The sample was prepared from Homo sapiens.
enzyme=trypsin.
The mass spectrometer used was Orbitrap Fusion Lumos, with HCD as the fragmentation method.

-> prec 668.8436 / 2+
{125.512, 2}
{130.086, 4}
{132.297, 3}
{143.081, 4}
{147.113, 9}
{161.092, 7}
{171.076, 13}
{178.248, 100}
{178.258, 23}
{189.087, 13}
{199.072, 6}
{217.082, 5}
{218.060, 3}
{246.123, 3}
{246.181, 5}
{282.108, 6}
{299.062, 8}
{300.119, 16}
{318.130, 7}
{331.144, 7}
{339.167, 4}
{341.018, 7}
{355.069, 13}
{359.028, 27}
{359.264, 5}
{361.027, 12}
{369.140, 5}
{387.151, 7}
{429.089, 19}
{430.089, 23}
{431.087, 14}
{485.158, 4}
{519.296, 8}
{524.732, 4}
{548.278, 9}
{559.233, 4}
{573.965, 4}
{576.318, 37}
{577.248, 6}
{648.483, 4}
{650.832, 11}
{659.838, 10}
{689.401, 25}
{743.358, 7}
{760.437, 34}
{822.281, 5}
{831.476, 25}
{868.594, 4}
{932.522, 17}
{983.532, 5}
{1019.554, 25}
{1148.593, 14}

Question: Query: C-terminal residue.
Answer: Lysine, symbol K.

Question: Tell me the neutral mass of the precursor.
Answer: 1335.673 Da, which is the difference m/z − 1.00728 multiplied by 2.

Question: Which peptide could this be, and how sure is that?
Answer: TSESTAALGC[+57.0215]LVK
Est. probability: 99%

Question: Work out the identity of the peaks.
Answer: [(576.318, "y5"), (760.437, "y7"), (831.476, "y8"), (1019.554, "y10"), (689.401, "y6"), (932.522, "y9"), (300.119, "b3-H2O"), (1148.593, "y11"), (171.076, "b2-H2O"), (189.087, "b2"), (659.838, "p-H2O(2+)"), (147.113, "y1"), (519.296, "y4"), (743.358, "b8-H2O"), (318.130, "b3"), (331.144, "int(LGC[+57.0215])"), (161.092, "a2"), (387.151, "b4-H2O"), (577.248, "b6"), (199.072, "int(SE-H2O)"), (246.181, "y2"), (359.264, "y3"), (217.082, "int(SE)"), (130.086, "y1-NH3"), (559.233, "b6-H2O"), (143.081, "int(AA)"), (218.060, "int(GC[+57.0215])")]

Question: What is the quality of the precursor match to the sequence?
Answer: Theoretical m/z = 668.8425, thus error = +1.7 ppm.

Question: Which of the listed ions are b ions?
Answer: b2, b3 and b6.